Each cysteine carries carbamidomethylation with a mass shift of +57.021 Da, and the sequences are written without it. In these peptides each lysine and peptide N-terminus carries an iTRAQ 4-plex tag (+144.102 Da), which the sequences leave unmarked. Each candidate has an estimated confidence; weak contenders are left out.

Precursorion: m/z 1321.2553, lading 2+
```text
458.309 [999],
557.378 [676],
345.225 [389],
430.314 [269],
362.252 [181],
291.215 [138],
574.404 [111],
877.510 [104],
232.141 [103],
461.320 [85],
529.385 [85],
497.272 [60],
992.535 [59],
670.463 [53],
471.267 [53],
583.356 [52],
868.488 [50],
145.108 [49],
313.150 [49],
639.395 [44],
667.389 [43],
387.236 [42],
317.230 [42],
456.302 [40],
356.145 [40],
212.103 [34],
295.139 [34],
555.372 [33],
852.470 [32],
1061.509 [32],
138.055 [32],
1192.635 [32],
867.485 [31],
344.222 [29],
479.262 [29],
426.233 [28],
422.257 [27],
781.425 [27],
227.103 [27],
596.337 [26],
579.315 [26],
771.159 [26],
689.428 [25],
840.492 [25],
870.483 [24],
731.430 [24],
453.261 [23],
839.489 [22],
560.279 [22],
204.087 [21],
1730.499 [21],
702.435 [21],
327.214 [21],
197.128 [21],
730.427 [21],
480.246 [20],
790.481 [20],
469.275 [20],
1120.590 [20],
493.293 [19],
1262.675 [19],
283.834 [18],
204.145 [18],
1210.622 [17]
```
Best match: SLLVIPNTLAVNAAQDSTDLVAK (prob. 99%)
Formula: C111[13C]6H201N29[15N]2O37
Precursor mass error: +0.7 ppm
Bond coverage: 15 of 22
Source protein: T-complex protein 1 subunit alpha (Tcp1, P11983)
Position in protein: 444-466
Taxon: Mus musculus
Measured neutral mass: 2640.496 Da
Assigned peaks:
458.309 → b3
557.378 → b4
345.225 → b2
430.314 → a3
362.252 → y2
291.215 → y1
574.404 → y4
877.510 → y7
232.141 → b1
461.320 → y3
529.385 → a4
497.272 → PNTLA internal
992.535 → y8
670.463 → b5
145.108 → cleaved tag
313.150 → PNT internal
317.230 → a2
212.103 → PN internal
295.139 → PNT-H2O internal
426.233 → IPNT internal
596.337 → PNTLAV internal
689.428 → y5
327.214 → b2-H2O
790.481 → y6
1120.590 → y9
1262.675 → y11
204.145 → a1

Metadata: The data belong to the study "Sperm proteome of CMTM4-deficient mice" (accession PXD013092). This one is from Mus musculus. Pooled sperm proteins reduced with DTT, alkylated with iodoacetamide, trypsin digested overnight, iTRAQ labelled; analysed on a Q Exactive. Sample details: material: sperm; itraq mix: Cmtm4 knockout and wild type. Proteins were cut into peptides with trypsin. Mass spectrometer used: Q Exactive.